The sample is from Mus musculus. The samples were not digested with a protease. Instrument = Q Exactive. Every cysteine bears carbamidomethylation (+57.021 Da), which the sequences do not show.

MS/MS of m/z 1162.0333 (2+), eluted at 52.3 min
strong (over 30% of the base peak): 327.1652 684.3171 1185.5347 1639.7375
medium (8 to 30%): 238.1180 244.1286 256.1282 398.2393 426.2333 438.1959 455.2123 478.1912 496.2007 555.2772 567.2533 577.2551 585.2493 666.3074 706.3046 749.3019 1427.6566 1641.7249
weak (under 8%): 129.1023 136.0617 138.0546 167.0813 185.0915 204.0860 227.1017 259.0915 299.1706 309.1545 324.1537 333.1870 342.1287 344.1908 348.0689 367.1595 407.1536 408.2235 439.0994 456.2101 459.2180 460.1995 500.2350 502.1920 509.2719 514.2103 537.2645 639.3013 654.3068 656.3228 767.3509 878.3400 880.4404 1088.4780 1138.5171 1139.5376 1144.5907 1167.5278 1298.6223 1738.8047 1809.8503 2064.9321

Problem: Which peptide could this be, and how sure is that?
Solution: EEPSAAVPDEIPPLEGDEDASR
How sure: high, 99%

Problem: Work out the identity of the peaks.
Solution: 167.0813 (internal-PS-H2O), 185.0915 (internal-PS), 227.1017 (internal-EP), 238.1180 (internal-PSA-H2O), 256.1282 (internal-PSA), 259.0915 (b2), 327.1652 (internal-PSAA), 333.1870 (y3), 342.1287 (internal-PDE), 426.2333 (internal-PSAAV), 455.2123 (internal-PDEI), 496.2007 (b5-H2O), 514.2103 (b5), 577.2551 (y5), 585.2493 (b6), 656.3228 (a7), 666.3074 (b7-H2O), 684.3171 (b7), 749.3019 (y7), 878.3400 (y8), 1088.4780 (y10), 1138.5171 (b11), 1167.5278 (y11-H2O), 1185.5347 (y11), 1298.6223 (y12), 1427.6566 (y13), 1639.7375 (y15), 1738.8047 (y16), 1809.8503 (y17)

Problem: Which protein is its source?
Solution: Heat shock protein HSP 90-beta (Hsp90ab1, P11499), residues 698 to 719.

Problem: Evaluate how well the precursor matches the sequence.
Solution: Computed m/z 1162.0322, giving +0.9 ppm error.

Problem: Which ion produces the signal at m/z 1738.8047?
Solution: The ion observed at m/z 1738.8047 is y16. It represents the last 16 residues (VPDEIPPLEGDEDASR), charge 1+.